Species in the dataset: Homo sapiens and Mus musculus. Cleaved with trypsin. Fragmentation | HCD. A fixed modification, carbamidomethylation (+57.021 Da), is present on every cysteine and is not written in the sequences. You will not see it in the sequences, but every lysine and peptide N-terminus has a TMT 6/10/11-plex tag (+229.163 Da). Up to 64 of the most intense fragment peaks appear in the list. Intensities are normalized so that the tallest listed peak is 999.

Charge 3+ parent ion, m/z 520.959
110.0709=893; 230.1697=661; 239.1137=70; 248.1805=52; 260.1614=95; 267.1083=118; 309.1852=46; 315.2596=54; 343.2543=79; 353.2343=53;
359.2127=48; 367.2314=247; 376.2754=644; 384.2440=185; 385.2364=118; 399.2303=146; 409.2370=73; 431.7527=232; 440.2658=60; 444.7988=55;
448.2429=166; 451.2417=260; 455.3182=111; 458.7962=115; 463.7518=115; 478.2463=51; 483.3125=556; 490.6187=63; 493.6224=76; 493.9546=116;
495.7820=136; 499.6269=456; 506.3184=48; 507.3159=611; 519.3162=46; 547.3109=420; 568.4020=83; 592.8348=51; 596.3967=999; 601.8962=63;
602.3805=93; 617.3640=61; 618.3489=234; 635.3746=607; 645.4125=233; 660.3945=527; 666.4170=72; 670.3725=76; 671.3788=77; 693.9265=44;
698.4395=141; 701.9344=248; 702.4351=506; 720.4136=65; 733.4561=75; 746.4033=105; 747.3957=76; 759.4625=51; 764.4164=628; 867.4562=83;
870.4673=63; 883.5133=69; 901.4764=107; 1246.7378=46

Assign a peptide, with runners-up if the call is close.
1) M(ox)AVLHEQMK, probability 99%

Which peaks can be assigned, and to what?
y1 376.2754, y2 507.3159, y3 635.3746, y4 764.4164, y5 901.4764, y5^2 451.2417, y8^2 592.8348, b2 448.2429, b3 547.3109, b4 660.3945, b5^2 399.2303, b6^2 463.7518, y3-18 617.3640, y3-17 618.3489, y4-18 746.4033, y4-17 747.3957, b2-64 384.2440, b3-64 483.3125, b4-64 596.3967, b5-64 733.4561, a3 519.3162, prec-64^3 499.6269, int HE-28 239.1137, int HE 267.1083, Imm-H 110.0709, intact tag 230.1697

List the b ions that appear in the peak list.
b2, b3, b4, b5 and b6.

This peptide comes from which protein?
Nuclear autoantigenic sperm protein (Nasp, Q99MD9, Mus musculus), residues 604 to 612.